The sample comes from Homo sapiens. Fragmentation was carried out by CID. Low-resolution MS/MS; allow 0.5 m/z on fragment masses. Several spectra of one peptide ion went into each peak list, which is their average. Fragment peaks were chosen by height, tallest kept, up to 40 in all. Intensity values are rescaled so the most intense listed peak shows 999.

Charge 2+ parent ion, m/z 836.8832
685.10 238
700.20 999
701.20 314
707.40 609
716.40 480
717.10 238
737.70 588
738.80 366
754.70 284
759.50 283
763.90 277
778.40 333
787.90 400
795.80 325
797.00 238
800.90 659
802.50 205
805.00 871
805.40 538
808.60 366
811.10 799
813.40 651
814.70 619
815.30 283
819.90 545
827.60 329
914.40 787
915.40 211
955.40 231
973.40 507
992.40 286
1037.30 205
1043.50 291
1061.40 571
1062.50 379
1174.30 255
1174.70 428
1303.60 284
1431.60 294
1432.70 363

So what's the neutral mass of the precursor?
Using (m/z − 1.00728) × 2, the mass is 1671.752 Da.

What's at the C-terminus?
Lysine, symbol K.

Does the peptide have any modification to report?
Yes: oxidation on M6, oxidation on M9 and oxidation on M10.

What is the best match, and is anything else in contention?
LQQELM[+15.9949]TLM[+15.9949]M[+15.9949]SGDK
Match confidence: high, 99%

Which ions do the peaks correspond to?
y6+ 700.20
y6+ M+1 701.20
y12++ 716.40
b6+ 759.50
y7+ 813.40
precursor-H2O++ 827.60
y8+ 914.40
y8+ M+1 915.40
b8-H2O+ 955.40
b8+ 973.40
y9-H2O+ 1043.50
y9+ 1061.40
y9+ M+1 1062.50
y10+ 1174.70
y11+ 1303.60
y12+ 1431.60

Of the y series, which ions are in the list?
y6, y7, y8, y9, y10, y11 and y12.

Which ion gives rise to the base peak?
Assignment for m/z 700.20: y6+, i.e. the last 6 residues (MMSGDK), charge 1+.

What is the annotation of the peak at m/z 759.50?
The signal at m/z 759.50 is annotated b6+: the first 6 residues (LQQELM), charge 1+.

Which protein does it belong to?
Ubiquitin-conjugating enzyme E2 C (UBE2C, O00762), residues 35 to 48.